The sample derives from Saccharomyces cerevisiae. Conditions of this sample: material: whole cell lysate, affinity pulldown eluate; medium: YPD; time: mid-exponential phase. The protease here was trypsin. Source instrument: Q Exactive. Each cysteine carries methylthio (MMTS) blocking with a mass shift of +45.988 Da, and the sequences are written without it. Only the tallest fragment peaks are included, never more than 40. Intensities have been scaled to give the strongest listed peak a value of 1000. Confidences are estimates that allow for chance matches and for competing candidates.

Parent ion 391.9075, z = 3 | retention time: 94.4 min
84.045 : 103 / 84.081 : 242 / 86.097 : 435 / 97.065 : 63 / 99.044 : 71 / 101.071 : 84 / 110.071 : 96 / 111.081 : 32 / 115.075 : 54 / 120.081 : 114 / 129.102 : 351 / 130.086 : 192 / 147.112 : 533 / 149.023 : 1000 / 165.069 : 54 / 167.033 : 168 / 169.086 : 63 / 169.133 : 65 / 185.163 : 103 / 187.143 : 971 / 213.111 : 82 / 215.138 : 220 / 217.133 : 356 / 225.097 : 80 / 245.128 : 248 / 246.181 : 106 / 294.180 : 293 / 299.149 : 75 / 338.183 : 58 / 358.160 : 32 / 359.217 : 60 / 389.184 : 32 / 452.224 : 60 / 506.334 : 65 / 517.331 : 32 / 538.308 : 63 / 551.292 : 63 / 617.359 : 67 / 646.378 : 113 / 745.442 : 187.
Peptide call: TLTLVEELKK (very strong)
Modified residues: none; Precursor error: -0.8 ppm; Share of listed intensity explained: 48%; Backbone bonds with an ion: 5 of 9; Source protein: Membrane-anchored lipid-binding protein LAM1 (LAM1, P38851); Protein positions: 467-476; Neutral mass: 1172.701 Da
Assigned peaks: 84.045 -> E-H2O immonium, 84.081 -> K-NH3 immonium, 86.097 -> L/I immonium, 129.102 -> y1-H2O, 130.086 -> y1-NH3, 147.112 -> y1, 187.143 -> a2, 215.138 -> b2, 358.160 -> int(VEE), 517.331 -> y4, 646.378 -> y5, 745.442 -> y6